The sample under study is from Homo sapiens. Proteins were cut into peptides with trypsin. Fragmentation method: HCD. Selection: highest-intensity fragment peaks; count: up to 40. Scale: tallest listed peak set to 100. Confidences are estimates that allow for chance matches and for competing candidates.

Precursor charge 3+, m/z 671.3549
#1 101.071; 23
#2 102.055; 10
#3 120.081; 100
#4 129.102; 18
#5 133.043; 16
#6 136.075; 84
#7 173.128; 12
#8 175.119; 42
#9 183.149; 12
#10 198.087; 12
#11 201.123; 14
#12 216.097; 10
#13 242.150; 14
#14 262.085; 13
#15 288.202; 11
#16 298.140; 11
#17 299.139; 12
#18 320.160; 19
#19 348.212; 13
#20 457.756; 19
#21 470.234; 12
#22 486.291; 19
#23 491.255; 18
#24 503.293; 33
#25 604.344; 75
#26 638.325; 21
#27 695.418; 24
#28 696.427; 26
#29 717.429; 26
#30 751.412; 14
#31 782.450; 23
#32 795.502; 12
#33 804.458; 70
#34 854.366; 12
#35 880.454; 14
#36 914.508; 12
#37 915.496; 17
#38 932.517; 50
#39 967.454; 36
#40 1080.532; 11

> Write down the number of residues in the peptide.
Residues: 17.

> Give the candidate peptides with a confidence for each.
  TC(cam)DKVYSLIQSLTSQIR [secure]

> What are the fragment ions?
175.119 y1 +R | 288.202 y2 +I | 503.293 y4 +SQ | 604.344 y5 +T | 717.429 y6 +L | 804.458 y7 +S | 932.517 y8 +Q | 262.085 b2 +TC(cam) | 854.366 b7 | 967.454 b8 +L | 1080.532 b9 +I | 914.508 y8-18 | 915.496 y8-17 | 457.756 y8-18^2 | 173.128 internal SL-28 | 198.087 internal QS-18 | 201.123 internal SL | 216.097 internal QS | 242.150 internal IQ | 101.071 immonium Q | 133.043 immonium C(cam) | 136.075 immonium Y

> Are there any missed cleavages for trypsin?
1 in total, after K4.

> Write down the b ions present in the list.
b2, b7, b8 and b9.